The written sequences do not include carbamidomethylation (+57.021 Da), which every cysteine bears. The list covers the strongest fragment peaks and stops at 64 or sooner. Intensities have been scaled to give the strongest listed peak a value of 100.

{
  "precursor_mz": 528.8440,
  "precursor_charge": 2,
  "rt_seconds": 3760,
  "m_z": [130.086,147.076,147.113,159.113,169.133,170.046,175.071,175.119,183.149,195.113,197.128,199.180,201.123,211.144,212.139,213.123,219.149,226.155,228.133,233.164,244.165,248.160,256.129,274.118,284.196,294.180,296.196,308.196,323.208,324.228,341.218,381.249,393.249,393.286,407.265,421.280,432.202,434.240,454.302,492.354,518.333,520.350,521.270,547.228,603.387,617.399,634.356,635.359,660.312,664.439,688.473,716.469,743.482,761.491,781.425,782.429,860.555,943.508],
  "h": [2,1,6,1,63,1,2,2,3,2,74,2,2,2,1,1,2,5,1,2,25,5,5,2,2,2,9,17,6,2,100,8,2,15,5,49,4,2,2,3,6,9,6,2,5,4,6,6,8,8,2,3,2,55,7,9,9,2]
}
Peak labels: 147.113 -> y1 | 244.165 -> y2 | 341.218 -> y3 | 454.302 -> y4 | 284.196 -> y5^2 | 664.439 -> y6 | 761.491 -> y7 | 381.249 -> y7^2 | 860.555 -> y8 | 197.128 -> b2 | 296.196 -> b3 | 393.249 -> b4 | 603.387 -> b6 | 716.469 -> b7 | 130.086 -> y1-NH3 | 226.155 -> y2-H2O | 323.208 -> y3-H2O | 169.133 -> a2 | 688.473 -> a7 | 183.149 -> PL-CO internal | 195.113 -> PP internal | 211.144 -> PL internal | 294.180 -> VPP internal | 308.196 -> PPL internal | 324.228 -> PLI internal | 407.265 -> VPPL internal | 421.280 -> PPLI internal | 518.333 -> PPLIP internal
Candidate: PVVPPLIPPK (very high)
PTMs: none
Formula: C53H89N11O11
Precursor error: -0.8 ppm
Intensity explained: 80%
Cleavages seen: 8 of 9
Source protein: Troponin T, slow skeletal muscle (Tnnt1, O88346)
Precursor neutral mass: 1055.673 Da
Residues the ladder does not order: P1-V2

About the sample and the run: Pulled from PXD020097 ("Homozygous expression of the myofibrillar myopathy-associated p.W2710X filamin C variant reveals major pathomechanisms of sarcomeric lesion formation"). The sample material stems from Mus musculus. Sample conditions: material: soleus muscle fiber sarcoplasm, laser-microdissected; extract: tryptic digest. Cleavage enzyme: trypsin. Run on Q Exactive.